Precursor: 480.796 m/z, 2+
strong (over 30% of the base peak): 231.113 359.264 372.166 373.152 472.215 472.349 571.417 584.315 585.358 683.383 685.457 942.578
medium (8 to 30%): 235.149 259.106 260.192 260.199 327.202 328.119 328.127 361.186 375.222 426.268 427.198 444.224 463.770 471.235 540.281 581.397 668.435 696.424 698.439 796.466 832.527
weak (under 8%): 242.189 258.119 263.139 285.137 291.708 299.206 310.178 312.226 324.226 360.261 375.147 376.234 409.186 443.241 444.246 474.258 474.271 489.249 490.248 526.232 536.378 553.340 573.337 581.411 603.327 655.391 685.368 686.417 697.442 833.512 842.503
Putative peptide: QFNVLVIK
ID confidence: firm, 99%
Molecular formula: C46H77N11O11; Calculated monoisotopic mass: 959.5804 Da; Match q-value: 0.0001; Organism: Akkermansia muciniphila; Observed mass: 959.577 Da; Residues whose order the peaks leave open: I7-K8
Peak annotations: 259.106 (b2-NH3) | 260.199 (y2) | 312.226 (internal VLV) | 327.202 (internal NVL) | 359.264 (y3) | 361.186 (internal FNV) | 372.166 (b3-H2O) | 373.152 (b3-NH3) | 426.268 (internal NVLV) | 471.235 (b4-H2O) | 472.215 (b4-NH3) | 472.349 (y4) | 474.271 (internal FNVL) | 489.249 (b4) | 571.417 (y5) | 584.315 (b5-H2O) | 668.435 (y6-NH3) | 683.383 (b6-H2O) | 685.457 (y6) | 796.466 (b7-H2O) | 832.527 (y7)

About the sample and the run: The origin of the sample is Akkermansia muciniphila ATCC BAA-835. Conditions of this sample: strain: ATCC BAA-835; treatment: monoculture; medium: BHI base medium; material: cell pellet; time: 24 h. Enzyme: trypsin. MS used: timsTOF Pro.